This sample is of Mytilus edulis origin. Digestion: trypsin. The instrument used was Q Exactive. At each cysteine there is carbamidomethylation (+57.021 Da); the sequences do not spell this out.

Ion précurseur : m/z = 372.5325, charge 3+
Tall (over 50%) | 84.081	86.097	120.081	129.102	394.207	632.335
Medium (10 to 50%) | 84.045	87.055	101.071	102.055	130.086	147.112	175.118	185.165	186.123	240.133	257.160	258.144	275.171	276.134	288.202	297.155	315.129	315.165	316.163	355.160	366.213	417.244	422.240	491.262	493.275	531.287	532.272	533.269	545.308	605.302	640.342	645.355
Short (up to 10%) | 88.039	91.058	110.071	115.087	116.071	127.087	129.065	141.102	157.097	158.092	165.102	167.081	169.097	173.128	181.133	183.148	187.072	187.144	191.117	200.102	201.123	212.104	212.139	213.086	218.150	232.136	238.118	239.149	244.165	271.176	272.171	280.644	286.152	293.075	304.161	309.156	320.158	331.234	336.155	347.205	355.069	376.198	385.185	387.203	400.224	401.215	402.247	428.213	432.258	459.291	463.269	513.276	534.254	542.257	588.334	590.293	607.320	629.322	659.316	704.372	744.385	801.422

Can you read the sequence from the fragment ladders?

Neutral precursor mass: 1114.576 Da, from m/z 372.5325 at charge 3+.

The y ions, taken from the C-terminus, build up from water plus a proton (19.018):
y1 147.112: +128.094 = K
y2 275.171: +128.059 = Q
y3 422.240: +147.069 = F
y4 493.275: +71.035 = A
y5 607.320: +114.045 = N
y6 704.372: +97.052 = P
y7 801.422: +97.050 = P
Final y -> MH+: 314.16 = maybe K + W; order not shown

b fragments, read from the N-terminus, starting with one proton (1.007):
b 187.072: +186.065 = maybe W, or A + D, or E + G; order not shown
b 315.165: +128.093 = K

Putting the steps together: <gap 186.065>KPPNAFQK. This is not a full sequence.

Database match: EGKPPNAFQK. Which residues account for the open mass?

Gap 186.065 -> EG (186.064)
Calculated mass 1114.577 Da; observed 1114.576 Da.

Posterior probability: 99%
Peak annotations:
- 84.045: Imm-E-H2O
- 84.081: Imm-K-NH3
- 87.055: Imm-N
- 101.071: Imm-Q
- 102.055: a1+
- 120.081: Imm-F
- 129.102: y1-H2O+
- 130.086: y1-NH3+
- 147.112: y1+
- 187.072: b2+
- 257.160: y2-H2O+
- 258.144: y2-NH3+
- 275.171: y2+
- 297.155: b3-H2O+
- 304.161: y5++
- 309.156: int PPN
- 315.165: b3+
- 394.207: b4-H2O+
- 401.215: y7++
- 422.240: y3+
- 491.262: b5-H2O+
- 493.275: y4+
- 590.293: y5-NH3+
- 605.302: b6-H2O+
- 607.320: y5+
- 704.372: y6+
- 801.422: y7+